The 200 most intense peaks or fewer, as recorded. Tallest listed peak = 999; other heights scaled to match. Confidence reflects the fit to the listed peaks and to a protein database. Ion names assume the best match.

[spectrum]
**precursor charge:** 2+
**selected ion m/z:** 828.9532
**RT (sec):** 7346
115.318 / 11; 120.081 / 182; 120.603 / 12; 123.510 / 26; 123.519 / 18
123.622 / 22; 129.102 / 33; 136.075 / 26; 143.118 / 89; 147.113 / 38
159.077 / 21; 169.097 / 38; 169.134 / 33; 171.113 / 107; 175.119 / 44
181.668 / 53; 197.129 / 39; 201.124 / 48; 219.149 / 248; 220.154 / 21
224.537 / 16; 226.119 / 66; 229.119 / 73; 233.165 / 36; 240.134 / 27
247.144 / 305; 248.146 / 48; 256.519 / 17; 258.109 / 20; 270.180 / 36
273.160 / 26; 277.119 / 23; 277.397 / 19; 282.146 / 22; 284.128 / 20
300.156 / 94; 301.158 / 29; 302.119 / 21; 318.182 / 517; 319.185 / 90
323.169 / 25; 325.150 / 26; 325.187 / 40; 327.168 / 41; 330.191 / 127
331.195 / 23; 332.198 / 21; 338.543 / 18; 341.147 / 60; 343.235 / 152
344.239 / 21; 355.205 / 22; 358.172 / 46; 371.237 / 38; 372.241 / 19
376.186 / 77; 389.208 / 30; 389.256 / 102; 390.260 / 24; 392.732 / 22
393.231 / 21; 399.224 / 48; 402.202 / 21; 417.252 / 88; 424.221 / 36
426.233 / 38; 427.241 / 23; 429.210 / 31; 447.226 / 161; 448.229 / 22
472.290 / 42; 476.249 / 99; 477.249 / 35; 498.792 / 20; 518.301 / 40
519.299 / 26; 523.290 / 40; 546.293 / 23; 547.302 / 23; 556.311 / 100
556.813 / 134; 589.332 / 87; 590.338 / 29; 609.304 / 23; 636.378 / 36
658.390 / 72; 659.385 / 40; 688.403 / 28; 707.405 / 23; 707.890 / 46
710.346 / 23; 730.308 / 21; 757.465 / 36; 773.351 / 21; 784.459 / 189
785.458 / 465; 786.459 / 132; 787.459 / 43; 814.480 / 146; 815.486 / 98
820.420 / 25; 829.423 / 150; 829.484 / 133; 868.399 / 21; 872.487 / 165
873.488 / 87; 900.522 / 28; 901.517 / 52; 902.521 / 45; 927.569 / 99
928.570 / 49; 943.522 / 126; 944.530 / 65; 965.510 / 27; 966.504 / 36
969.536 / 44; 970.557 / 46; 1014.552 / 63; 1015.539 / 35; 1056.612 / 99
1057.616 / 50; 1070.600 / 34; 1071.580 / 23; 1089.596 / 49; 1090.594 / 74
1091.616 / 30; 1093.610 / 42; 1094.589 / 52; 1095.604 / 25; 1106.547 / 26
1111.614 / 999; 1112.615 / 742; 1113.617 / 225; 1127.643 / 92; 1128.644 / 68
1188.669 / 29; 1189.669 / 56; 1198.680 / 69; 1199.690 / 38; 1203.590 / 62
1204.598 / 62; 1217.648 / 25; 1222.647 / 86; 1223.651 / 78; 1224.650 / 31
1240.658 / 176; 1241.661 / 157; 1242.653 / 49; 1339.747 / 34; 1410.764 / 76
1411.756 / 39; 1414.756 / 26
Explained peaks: 147.113 [y1+ +K]; 476.249 [y5+]; 589.332 [y6+ +L]; 688.403 [y7+ +V]; 785.458 [y8+ +P]; 872.487 [y9+ +S]; 943.522 [y10+ +A]; 1014.552 [y11+ +A]; 1111.614 [y12+ +P]; 556.311 [y12++]; 1240.658 [y13+ +E]; 1410.764 [y15+ +AV]; 247.144 [b2+ +FV]; 318.182 [b3+ +A]; 417.252 [b4+ +V]; 546.293 [b5+ +E]; 129.102 [y1-H2O+]; 1093.610 [y12-H2O+]; 1094.589 [y12-NH3+]; 1222.647 [y13-H2O+]; 219.149 [a2+]; 389.256 [a4+]; 518.301 [a5+]; 143.118 [VA-CO internal]; 159.077 [AS internal]; 169.097 [PA internal]; 169.134 [PV-CO internal]; 171.113 [VA internal]; 197.129 [PV internal]; 201.124 [LS internal]; 229.119 [VE internal]; 240.134 [PAA internal]; 270.180 [VAV internal]; 282.146 [AVE-H2O internal]; 300.156 [AVE internal]; 327.168 [PAAS internal]; 399.224 [VAVE internal]; 424.221 [PAASP internal]; 523.290 [PAASPV internal]; 120.081 [Imm-F]; 220.154 [a2+ M+1]; 248.146 [b2+ M+1]; 301.158 [AVE internal M+1]; 319.185 [b3+ M+1]; 390.260 [a4+ M+1]; 477.249 [y5+ M+1]; 556.813 [y12++ M+1]; 590.338 [y6+ M+1]; 786.459 [y8+ M+1]; 787.459 [y8+ M+2]; 873.488 [y9+ M+1]; 944.530 [y10+ M+1]; 1112.615 [y12+ M+1]; 1113.617 [y12+ M+2]; 1223.651 [y13-H2O+ M+1]; 1224.650 [y13-H2O+ M+2]; 1241.661 [y13+ M+1]; 1411.756 [y15+ M+1]
Proposed peptide: FVAVEPAASPVLSGGQK (confident, 99%)
Modified residues: none | Chemical formula: C75H121N19O23 | Intensity explained: 62% | Bond coverage: 12 of 16 | From protein: O-acetylserine sulfhydrylase (cysK1, P9WP55) | Residues: 199-215 | Taxon: Mycobacterium tuberculosis | Measured neutral mass: 1655.892 Da
Likely interfering peptide: FLSQNMM[+15.9949]AAEQFTGQPGSTVPVK/3 at m/z 828.74, with 343.235 [y3+]; 784.459 [y8+]; 969.536 [y10+]; 1217.648 [y12+]

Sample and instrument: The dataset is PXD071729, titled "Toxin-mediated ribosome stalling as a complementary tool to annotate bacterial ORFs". The sample was obtained from Mycobacterium tuberculosis H37Rv. Digestion enzyme: trypsin. MS instrument: Orbitrap Eclipse.